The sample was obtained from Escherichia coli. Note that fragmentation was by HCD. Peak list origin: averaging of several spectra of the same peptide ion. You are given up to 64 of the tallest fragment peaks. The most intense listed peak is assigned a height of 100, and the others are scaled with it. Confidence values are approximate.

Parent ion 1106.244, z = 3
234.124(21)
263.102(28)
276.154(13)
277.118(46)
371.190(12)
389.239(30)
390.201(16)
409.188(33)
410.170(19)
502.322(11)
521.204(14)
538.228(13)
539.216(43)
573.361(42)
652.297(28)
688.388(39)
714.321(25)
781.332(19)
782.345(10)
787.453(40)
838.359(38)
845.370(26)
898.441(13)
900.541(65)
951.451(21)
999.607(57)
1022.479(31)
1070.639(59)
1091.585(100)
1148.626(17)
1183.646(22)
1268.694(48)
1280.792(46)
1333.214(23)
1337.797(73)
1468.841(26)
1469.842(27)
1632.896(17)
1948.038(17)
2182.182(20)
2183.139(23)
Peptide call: N[Deamidated]FFELEGIAIPHGTSAYMGPIAVLVDAIIEK - 99%
Calculated mass: 3315.7101 Da
Matched intensity: 85%
Cleavages seen: 22 of 30
Source protein: PTS system galactitol-specific EIIC component (gatC, P69831)
Location: 170-200
Residues whose order the peaks leave open: N1-F2, P11-H12, G13-Y17, P20-I21, E30-K31
What each peak is:
263.102 b2
276.154 y2
277.118 internal-FE
371.190 internal-EGIA
389.239 y3
390.201 internal-FEL
410.170 b3
502.322 y4
521.204 b4-H2O
539.216 b4
573.361 y5
652.297 b5
688.388 y6
781.332 b6
782.345 b6 M+1
787.453 y7
838.359 b7
900.541 y8
951.451 b8
999.607 y9
1022.479 b9
1070.639 y10
1091.585 y21^2+
1183.646 y23^2+
1268.694 y25^2+
1280.792 y12
1333.214 y26^2+
1337.797 y13
1468.841 y14
1469.842 y14 M+1
1948.038 y19
2182.182 y21